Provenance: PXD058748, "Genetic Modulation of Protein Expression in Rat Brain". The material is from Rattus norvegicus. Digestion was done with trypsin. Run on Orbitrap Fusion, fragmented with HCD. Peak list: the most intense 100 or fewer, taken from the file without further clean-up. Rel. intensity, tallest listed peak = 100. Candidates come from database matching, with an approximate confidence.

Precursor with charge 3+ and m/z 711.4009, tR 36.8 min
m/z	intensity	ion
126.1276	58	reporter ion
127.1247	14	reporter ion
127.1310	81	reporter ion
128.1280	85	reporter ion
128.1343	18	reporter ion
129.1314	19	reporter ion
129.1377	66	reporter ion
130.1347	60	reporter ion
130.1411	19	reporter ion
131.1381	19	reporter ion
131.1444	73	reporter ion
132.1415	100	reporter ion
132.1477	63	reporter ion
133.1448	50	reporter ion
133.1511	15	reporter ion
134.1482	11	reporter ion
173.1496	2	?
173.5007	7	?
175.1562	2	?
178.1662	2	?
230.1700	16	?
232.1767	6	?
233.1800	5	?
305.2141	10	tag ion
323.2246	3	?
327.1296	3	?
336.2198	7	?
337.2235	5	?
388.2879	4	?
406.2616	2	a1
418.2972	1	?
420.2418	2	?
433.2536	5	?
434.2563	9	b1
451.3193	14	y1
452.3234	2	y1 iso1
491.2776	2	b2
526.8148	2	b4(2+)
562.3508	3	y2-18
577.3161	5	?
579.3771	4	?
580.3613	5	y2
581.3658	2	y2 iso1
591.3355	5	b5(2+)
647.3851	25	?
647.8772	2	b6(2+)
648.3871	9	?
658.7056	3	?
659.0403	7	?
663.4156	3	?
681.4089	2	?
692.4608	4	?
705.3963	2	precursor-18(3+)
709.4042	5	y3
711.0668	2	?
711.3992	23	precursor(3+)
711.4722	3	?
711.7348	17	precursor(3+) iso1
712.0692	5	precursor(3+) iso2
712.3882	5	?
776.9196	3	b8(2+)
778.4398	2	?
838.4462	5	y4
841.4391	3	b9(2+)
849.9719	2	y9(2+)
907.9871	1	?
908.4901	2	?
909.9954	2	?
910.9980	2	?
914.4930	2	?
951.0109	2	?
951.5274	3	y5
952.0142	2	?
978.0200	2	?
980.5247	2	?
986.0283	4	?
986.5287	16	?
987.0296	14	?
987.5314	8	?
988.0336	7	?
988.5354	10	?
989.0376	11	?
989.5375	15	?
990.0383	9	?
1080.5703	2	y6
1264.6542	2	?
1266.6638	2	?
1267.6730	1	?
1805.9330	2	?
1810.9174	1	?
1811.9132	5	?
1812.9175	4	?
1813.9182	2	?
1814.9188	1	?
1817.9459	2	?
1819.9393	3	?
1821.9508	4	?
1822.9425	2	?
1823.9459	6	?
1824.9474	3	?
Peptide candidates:
1. (tmtpro)-EGK(tmtpro)EELEEEK(tmtpro): 99%
Mods: a TMTpro tag on the N-terminus, a TMTpro tag on K3 and a TMTpro tag on K10
Elemental formula: C74[13C]21H157N15[15N]6O32
Bonds covered: 8 of 9
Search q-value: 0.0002
Protein: Rhomboid-related protein 2 (Rhbdl2, A0ABK0LN46)
Location: 19-28
Species: Rattus norvegicus
Observed mass: 2131.181 Da